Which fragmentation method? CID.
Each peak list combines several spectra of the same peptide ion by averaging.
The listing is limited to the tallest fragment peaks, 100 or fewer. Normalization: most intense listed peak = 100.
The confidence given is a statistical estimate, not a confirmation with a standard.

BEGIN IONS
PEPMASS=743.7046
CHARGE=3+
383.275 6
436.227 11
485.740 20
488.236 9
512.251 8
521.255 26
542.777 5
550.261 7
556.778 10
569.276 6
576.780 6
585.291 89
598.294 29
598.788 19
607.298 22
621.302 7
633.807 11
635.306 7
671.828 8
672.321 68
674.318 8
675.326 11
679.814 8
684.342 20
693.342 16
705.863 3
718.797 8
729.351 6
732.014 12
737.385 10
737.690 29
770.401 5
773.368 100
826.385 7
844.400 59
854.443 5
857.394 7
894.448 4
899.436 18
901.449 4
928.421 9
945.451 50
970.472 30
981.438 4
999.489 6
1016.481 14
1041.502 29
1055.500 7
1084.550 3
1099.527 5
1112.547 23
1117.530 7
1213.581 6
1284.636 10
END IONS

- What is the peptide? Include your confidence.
  ILREEEEAAATATATSPPSER
Confidence: confident
Alternatives: none close

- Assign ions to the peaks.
  773.368 -> y7 | 585.291 -> y5 | 672.321 -> y6 | 844.400 -> y8 | 945.451 -> y9 | 970.472 -> b8 | 737.690 -> parent-H2O^3 | 1041.502 -> b9 | 598.294 -> b11-H2O^2 | 521.255 -> b9^2 | 1112.547 -> b10 | 607.298 -> b11^2 | 684.342 -> b13-H2O^2 | 485.740 -> b8^2 | 598.788 -> b11-NH3^2 | 899.436 -> b7 | 693.342 -> b13^2 | 1016.481 -> y10 | 633.807 -> b12-H2O^2 | 556.778 -> b10^2 | 1284.636 -> b12 | 928.421 -> y9-NH3 | 488.236 -> y4 | 512.251 -> b9-H2O^2 | 826.385 -> y8-H2O | 1117.530 -> y11 | 621.302 -> y13-H2O^2 | 550.261 -> y11-H2O^2 | 1213.581 -> b11 | 383.275 -> b3 | 1099.527 -> y11-H2O | 770.401 -> b6 | 1084.550 -> a10